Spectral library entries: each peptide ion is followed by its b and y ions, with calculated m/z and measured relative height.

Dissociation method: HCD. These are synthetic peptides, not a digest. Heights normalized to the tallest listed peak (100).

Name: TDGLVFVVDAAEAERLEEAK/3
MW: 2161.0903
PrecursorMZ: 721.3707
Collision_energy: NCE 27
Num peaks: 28
147.1128 2 y1
217.0819 11 b2
218.1499 5 y2
274.1034 23 b3
347.1925 2 y3
387.1874 19 b4
476.2351 1 y4
486.2558 8 b5
573.2935 1 y10++
608.8120 4 y11++
633.3243 2 b6
666.3255 5 y12++
715.8597 20 y13++
732.3926 2 b7
745.4203 2 y6
765.3939 24 y14++
838.9282 100 y15++
888.4623 65 y16++
945.0044 5 y17++
945.5000 6 y8
946.4880 1 b9
973.5151 23 y18++
1031.0286 5 y19++
1074.5426 2 y9
1145.5797 1 y10
1216.6168 2 y11
1331.6438 3 y12
1430.7122 2 y13

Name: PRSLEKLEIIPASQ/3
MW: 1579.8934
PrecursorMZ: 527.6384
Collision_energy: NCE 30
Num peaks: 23
147.0764 100 y1
234.1084 74 y2
254.1611 5 b2
292.1635 1 b5++
305.1456 2 y3
341.1932 1 b3
356.2110 8 b6++
402.1983 22 y4
412.7531 11 b7++
454.2773 5 b4
477.2744 17 b8++
515.2824 2 y5
533.8164 64 b9++
583.3198 15 b5
590.3585 72 b10++
638.8848 7 b11++
674.4034 28 b12++
711.4148 7 b6
717.9194 9 b13++
824.4988 4 b7
953.5414 3 b8
1066.6255 4 b9
1179.7096 7 b10

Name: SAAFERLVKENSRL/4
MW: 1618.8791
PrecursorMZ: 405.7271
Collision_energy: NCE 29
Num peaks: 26
132.1019 3 y1
159.0764 27 b2
230.1135 2 b3
288.2030 1 y2
309.6639 1 y5++
372.2279 3 y9+++
373.7114 11 y6++
375.2350 7 y3
415.2421 3 y10+++
423.2456 2 y7++
464.2649 32 y11+++
479.7876 1 y8++
487.9439 100 y12+++
489.2780 27 y4
501.7902 1 b9++
511.6230 21 y13+++
557.8382 7 y9++
566.3115 3 b10++
618.3206 41 y5
622.3595 32 y10++
666.8489 1 b12++
695.8937 39 y11++
731.4122 10 y12++
746.4155 16 y6
845.4839 3 y7
958.5680 1 y8

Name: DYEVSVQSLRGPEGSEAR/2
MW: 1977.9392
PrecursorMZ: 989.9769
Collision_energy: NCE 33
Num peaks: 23
175.1190 13 y1
246.1561 28 y2
279.0975 14 b2
408.1401 20 b3
507.2086 4 b4
519.2521 18 y5
536.2807 2 y10++
579.7968 2 y11++
594.2406 2 b5
643.8260 2 y12++
736.8762 2 y14++
745.3475 4 y7
786.4105 26 y15++
802.3690 18 y8
850.9318 3 y16++
908.3996 1 b8
932.4634 100 y17++
958.4701 1 y9
1177.5848 6 b10
1234.6062 3 b11
1460.7015 11 b13
1733.7977 11 b16
1804.8348 4 b17

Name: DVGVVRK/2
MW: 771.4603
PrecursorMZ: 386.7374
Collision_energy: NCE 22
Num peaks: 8
147.1128 5 y1
215.1026 24 b2
272.1241 4 b3
279.6897 15 y5++
329.2239 33 y6++
402.2823 13 y3
501.3507 4 y4
558.3722 100 y5

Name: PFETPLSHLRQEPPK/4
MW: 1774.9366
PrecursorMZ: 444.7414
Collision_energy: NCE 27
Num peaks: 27
147.1128 30 y1
171.1128 9 y3++
244.1656 13 y2
245.1284 15 b2
335.5261 11 y8+++
341.2183 32 y3
364.5367 6 y9+++
374.1711 7 b3
393.5487 3 b10+++
434.2560 10 y7++
434.5823 32 y11+++
468.2649 6 y12+++
475.2187 41 b4
479.2491 25 b12+++
502.7854 30 y8++
511.2791 2 y13+++
511.6001 27 b13+++
546.3015 100 y9++
572.2715 13 b5
602.8435 25 y10++
651.3699 75 y11++
685.3555 4 b6
701.8937 40 y12++
718.3701 15 b12++
766.4150 12 y13++
766.8964 8 b13++
867.5047 3 y7

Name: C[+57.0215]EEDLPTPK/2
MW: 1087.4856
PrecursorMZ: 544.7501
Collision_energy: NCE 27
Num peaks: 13
147.1128 8 y1
244.1656 62 y2
290.0805 54 b2
345.2133 11 y3
419.1231 18 b3
442.2660 38 y4
534.1500 22 b4
555.3501 28 y5
647.2341 20 b5
670.3770 34 y6
799.4196 100 y7
845.3345 5 b7
928.4622 20 y8

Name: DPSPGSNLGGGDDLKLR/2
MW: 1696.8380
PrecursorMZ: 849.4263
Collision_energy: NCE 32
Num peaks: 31
175.1190 14 y1
213.0870 18 b2
288.2030 8 y2
300.1190 18 b3
397.1718 2 b4
416.2980 4 y3
437.2431 1 y8++
454.1932 1 b5
465.7538 2 y9++
522.2958 2 y10++
529.3820 21 y4
541.2253 1 b6
622.8333 4 y12++
644.4090 14 y5
651.3441 4 y13++
655.2682 3 b7
699.8704 100 y14++
743.3864 15 y15++
759.4359 2 y6
768.3522 3 b8
791.9128 18 y16++
816.4574 6 y7
873.4789 16 y8
930.5003 71 y9
1043.5844 16 y10
1054.4436 1 b12
1157.6273 10 y11
1244.6593 7 y12
1301.6808 9 y13
1398.7335 13 y14
1485.7656 2 y15

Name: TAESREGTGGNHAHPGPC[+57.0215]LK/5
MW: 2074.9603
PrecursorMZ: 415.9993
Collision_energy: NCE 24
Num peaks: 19
147.1128 6 y1
173.0921 35 b2
336.1809 100 y6++
339.5080 3 y9+++
415.5366 9 y12+++
416.6934 8 b8++
449.2192 5 y13+++
468.2263 17 y14+++
469.2116 12 b14+++
508.7584 6 y9++
517.2803 16 y4
574.3018 11 y5
592.2849 36 y17+++
594.2905 7 y11++
599.2658 5 b12++
622.8013 13 y12++
634.7844 5 b13++
635.2991 18 y18+++
671.3545 11 y6

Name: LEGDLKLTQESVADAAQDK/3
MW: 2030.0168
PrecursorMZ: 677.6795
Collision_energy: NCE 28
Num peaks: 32
147.1128 7 y1
243.1339 68 b2
262.1397 9 y2
300.1554 5 b3
390.1983 9 y3
415.1823 9 b4
461.2354 15 y4
499.7795 5 b9++
528.2664 7 b5
532.2725 29 y5
564.3008 10 b10++
607.8168 12 b11++
647.2995 41 y6
657.3510 8 b12++
718.3366 100 y7
752.3861 9 y14++
769.4454 5 b7
808.9282 23 y15++
817.4050 28 y8
866.4416 5 y16++
870.4931 8 b8
885.4494 14 b17++
894.9523 86 y17++
904.4371 30 y9
959.4736 32 y18++
998.5517 10 b9
1033.4796 13 y10
1127.5942 5 b10
1161.5382 5 y11
1214.6263 6 b11
1262.5859 9 y12
1375.6699 5 y13

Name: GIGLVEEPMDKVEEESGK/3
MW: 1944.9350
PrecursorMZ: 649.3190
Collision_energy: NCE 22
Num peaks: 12
147.1128 4 y1
171.1128 14 b2
228.1343 16 b3
341.2183 10 b4
440.2867 10 b5
624.7925 13 y11++
689.3138 8 y12++
753.8351 50 y13++
795.4247 5 b8
803.3693 86 y14++
859.9113 18 y15++
888.4220 100 y16++